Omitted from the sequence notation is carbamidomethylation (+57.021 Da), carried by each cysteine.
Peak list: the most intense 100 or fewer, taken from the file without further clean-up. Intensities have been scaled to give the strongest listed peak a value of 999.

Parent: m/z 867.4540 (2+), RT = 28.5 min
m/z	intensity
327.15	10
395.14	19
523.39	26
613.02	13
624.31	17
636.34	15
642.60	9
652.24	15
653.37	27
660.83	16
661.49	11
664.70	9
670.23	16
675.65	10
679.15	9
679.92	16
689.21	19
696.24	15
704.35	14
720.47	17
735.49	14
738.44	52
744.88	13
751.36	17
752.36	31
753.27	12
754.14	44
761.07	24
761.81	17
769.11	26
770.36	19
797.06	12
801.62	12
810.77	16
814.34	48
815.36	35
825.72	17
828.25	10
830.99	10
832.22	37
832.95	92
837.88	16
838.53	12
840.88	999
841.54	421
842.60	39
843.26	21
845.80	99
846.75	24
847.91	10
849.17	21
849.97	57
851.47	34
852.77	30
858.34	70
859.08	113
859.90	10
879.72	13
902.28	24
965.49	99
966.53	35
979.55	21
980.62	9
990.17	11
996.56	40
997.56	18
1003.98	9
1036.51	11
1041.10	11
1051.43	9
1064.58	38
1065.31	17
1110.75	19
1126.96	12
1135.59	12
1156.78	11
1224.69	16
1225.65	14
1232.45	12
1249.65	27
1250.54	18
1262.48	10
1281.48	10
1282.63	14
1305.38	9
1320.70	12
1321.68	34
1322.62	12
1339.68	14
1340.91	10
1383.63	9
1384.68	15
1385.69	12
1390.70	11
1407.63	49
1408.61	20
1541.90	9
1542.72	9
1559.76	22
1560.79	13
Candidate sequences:
1. NLVSANAVNLNTQGYR (99%)
Modified residues: none
Molecular formula: C73H120N24O25
Calculated mass: 1732.8856 Da
Precursor mass error: +4.5 ppm
Explained intensity: 19%
Order not shown by the fragments: N1-L2, S4-A5, N6-A7, N11-T12, Q13-Y15
Matched peaks: y8 (965.49) | y6 (738.44) | y13 (1407.63) | y14 2+ (754.14) | b10 (996.56) | y9 (1064.58) | y8 13C (966.53) | b13-H2O (1321.68) | y7 (851.47) | b8-NH3 (752.36) | b7-NH3 (653.37) | y11 (1249.65) | y4 (523.39) | b15 (1559.76) | b10-NH3 (979.55) | y13 13C (1408.61) | b10 13C (997.56) | y11 13C (1250.54) | b15 13C (1560.79) | b13-H2O 13C (1322.62) | b8-NH3 13C (753.27) | b10-NH3 13C (980.62)

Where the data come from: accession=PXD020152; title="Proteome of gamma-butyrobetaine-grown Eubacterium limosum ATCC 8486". The sample comes from Eubacterium limosum. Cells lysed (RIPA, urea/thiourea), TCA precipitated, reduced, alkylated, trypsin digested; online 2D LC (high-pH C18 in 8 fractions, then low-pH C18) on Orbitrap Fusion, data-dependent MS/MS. Conditions of this sample: strain: ATCC 8486; genome: CP019962.1; material: cells; treatment: gamma-butyrobetaine as growth substrate; dose: 50 mM; medium: defined anaerobic low salt medium. Enzyme used for proteolysis: trypsin. Acquisition instrument: Orbitrap Fusion. Fragment masses are of low resolution, good to about 0.5 m/z.